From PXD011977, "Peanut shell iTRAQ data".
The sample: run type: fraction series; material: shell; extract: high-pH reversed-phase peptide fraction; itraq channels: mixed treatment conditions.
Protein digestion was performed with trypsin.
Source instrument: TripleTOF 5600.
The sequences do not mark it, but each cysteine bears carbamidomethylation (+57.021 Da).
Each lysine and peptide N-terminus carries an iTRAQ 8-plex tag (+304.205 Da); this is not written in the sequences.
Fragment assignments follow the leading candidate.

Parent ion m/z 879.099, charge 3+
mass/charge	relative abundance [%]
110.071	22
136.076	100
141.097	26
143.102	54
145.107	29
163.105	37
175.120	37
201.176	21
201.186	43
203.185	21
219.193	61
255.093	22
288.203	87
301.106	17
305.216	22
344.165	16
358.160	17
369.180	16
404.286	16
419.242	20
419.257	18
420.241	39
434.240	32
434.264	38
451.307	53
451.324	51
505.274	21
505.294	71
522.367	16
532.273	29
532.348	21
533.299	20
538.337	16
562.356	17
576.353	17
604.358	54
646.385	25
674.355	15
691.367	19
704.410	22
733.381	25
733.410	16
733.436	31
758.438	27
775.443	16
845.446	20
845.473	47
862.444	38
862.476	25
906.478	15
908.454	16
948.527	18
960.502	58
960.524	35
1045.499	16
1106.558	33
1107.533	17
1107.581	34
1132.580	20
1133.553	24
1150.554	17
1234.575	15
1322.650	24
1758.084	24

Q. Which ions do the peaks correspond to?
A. 175.120 is y1 +R; 288.203 is y2 +L; 532.273 is y4 +ED; 758.438 is y6 +LI; 845.473 is y7 +S; 960.502 is y8 +N[Deamidated]; 1107.581 is y9 +F; 1322.650 is y11 +SQ; 505.294 is b2 +EA; 604.358 is b3 +V; 733.410 is b4 +E; 862.444 is b5 +E; 1150.554 is b9; 1045.499 is b8-18; 358.160 is VEE internal; 136.076 is immonium Y

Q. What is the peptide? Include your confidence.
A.
  EAVEEGGSSYSQFN[Deamidated]SLIEDLR (99%)